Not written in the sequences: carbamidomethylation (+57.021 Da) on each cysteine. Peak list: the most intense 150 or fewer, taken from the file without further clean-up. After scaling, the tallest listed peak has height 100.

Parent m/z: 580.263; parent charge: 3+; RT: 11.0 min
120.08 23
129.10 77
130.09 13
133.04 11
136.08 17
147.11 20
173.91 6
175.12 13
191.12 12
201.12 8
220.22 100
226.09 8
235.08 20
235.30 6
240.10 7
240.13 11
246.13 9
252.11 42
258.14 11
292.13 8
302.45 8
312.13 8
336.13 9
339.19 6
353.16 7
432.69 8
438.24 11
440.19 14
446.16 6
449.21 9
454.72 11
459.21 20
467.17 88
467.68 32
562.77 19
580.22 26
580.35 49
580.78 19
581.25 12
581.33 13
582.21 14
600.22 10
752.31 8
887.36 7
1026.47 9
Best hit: NHTSCISEDEKYQK, almost certain
Modified residues: only the fixed ones; Bond coverage: 7 of 13; Protein: UPF0743 protein YCR087C-A (YCR087C-A, P37263); Observed mass: 1737.767 Da; Residues the ladder does not order: N1-H2, S7-K11, Y12-Q13
Labelled peaks: 129.10 -> y1-H2O; 130.09 -> y1-NH3; 133.04 -> imm(C(cam)); 136.08 -> imm(Y); 147.11 -> y1; 235.08 -> b2-NH3; 252.11 -> b2; 258.14 -> y2-NH3; 336.13 -> b3-NH3; 339.19 -> y5-H2O^2; 353.16 -> b3; 438.24 -> y3; 440.19 -> b4; 582.21 -> b5-H2O; 600.22 -> b5; 1026.47 -> y8

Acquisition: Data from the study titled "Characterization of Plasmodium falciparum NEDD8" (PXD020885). Sample origin: Saccharomyces cerevisiae. The sample: strain: BY4741; material: anti-HA immunoprecipitate of cell lysate; genotype: rub1 deletion expressing HA-tagged P. falciparum NEDD8; treatment: anti-HA immunoprecipitation; medium: YPD; extract: in-gel tryptic digest. The sample was digested using trypsin. Which instrument and fragmentation? Q Exactive HF and HCD.